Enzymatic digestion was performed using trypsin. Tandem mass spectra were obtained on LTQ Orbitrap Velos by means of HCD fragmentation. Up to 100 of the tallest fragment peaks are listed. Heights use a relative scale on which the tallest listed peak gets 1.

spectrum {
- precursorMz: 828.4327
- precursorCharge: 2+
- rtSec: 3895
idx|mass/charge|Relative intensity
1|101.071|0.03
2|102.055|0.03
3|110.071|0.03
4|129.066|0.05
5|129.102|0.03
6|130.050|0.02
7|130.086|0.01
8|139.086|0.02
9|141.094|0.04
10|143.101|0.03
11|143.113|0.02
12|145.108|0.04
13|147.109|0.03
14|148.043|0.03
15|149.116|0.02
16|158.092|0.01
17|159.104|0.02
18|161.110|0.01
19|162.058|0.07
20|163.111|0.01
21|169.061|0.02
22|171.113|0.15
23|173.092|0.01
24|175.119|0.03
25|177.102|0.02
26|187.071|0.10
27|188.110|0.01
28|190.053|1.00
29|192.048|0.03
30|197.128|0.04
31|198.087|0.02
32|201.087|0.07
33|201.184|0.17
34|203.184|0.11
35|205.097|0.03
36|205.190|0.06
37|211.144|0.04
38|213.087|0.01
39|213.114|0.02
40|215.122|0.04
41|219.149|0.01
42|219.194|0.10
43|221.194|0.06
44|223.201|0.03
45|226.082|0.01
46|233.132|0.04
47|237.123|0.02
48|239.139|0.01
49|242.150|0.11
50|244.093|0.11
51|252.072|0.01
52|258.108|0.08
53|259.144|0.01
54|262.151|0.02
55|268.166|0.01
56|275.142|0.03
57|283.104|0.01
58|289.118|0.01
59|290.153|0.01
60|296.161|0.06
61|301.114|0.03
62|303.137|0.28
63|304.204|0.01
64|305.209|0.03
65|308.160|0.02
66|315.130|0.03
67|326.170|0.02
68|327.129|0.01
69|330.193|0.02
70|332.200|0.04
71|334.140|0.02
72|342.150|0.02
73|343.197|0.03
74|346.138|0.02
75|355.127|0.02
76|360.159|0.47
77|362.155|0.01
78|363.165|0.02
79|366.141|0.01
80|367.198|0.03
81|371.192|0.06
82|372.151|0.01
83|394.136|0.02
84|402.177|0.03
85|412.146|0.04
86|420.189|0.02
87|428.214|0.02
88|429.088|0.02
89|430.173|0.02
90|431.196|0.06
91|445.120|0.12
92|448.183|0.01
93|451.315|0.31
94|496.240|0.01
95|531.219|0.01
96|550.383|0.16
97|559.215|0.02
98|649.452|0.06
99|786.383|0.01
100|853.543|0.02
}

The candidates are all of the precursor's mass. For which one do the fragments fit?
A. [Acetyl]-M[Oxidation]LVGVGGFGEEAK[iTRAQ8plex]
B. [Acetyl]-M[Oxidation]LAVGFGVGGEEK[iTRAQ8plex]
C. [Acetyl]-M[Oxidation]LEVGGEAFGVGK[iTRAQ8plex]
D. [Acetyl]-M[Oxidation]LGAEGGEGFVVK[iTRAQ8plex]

Answer: D, [Acetyl]-M[Oxidation]LGAEGGEGFVVK[iTRAQ8plex]. Ion types: b and y; matched: 3 for A, 3 for B, 3 for C and 8 for D.

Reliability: 0.99
Matched peaks: GA-CO internal at 101.07, imm. E at 102.06, GA internal at 129.07, a1 at 162.06, EG-H2O internal at 169.06, LG internal at 171.11, AE-CO internal at 173.09, GF-CO internal at 177.10, EG internal at 187.07, b1 at 190.05, AE internal at 201.09, GF internal at 205.10, EGG-H2O internal at 226.08, b2-CH4SO at 239.14, LGA internal at 242.15, EGG internal at 244.09, GAE internal at 258.11, a2 at 275.14, b3-CH4SO at 296.16, GGEG internal at 301.11, b2 at 303.14, whole tag at 305.21, GAEG internal at 315.13, EGF internal at 334.14, b3-H2O at 342.15, b3 at 360.16, b4-CH4SO at 367.20, LGAE internal at 371.19, b4 at 431.20, y1 at 451.32, b5-CH4SO at 496.24, y2 at 550.38, y3 at 649.45, y5 at 853.54